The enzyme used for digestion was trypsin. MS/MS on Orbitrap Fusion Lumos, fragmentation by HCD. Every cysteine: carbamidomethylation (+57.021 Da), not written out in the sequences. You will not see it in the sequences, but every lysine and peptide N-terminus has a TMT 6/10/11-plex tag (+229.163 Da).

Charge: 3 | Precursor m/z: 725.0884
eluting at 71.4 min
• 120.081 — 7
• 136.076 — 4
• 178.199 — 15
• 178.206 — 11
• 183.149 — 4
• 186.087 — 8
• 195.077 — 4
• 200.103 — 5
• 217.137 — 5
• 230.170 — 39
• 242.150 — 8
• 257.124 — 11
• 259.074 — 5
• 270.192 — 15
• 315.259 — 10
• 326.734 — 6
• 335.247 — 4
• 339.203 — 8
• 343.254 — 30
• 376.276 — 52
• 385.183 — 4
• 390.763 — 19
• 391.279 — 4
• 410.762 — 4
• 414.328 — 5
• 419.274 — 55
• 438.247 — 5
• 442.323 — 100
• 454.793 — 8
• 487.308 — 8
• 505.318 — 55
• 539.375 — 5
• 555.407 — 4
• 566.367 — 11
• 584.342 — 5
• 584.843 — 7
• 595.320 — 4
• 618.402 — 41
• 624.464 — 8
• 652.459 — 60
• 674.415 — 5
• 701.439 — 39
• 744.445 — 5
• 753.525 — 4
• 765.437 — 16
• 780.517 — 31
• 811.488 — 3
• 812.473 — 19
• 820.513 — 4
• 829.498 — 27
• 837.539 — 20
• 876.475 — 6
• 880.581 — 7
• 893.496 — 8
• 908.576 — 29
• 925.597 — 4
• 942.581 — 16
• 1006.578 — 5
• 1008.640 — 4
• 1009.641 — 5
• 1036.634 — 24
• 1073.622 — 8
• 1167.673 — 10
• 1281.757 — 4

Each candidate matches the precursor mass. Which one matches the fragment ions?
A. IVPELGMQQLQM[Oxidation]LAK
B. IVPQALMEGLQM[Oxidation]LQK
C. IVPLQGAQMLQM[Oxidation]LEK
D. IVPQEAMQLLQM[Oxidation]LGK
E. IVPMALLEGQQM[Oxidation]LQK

The answer is C. In terms of matched b and y ions, the counts are 4 for A, 5 for B, 15 for C, 4 for D and 5 for E.

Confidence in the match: near certain
Peak identities: 186.087 int QG, 200.103 int AQ, 230.170 tag ion, 242.150 int LQ, 257.124 int QGA, 315.259 a1, 339.203 int PLQ, 343.254 b1, 376.276 y1, 385.183 int QGAQ, 414.328 a2, 438.247 y5-H2O^2, 442.323 b2, 487.308 y2-H2O, 505.318 y2, 539.375 b3, 595.320 int PLQGAQ, 618.402 y3, 624.464 a4, 652.459 b4, 701.439 y4-CH4SO, 765.437 y4, 780.517 b5, 820.513 b6-NH3, 829.498 y5-CH4SO, 837.539 b6, 876.475 y5-NH3, 880.581 a7, 893.496 y5, 908.576 b7, 942.581 y6-CH4SO, 1006.578 y6, 1008.640 a8, 1009.641 a8 iso1, 1036.634 b8, 1073.622 y7-CH4SO, 1167.673 b9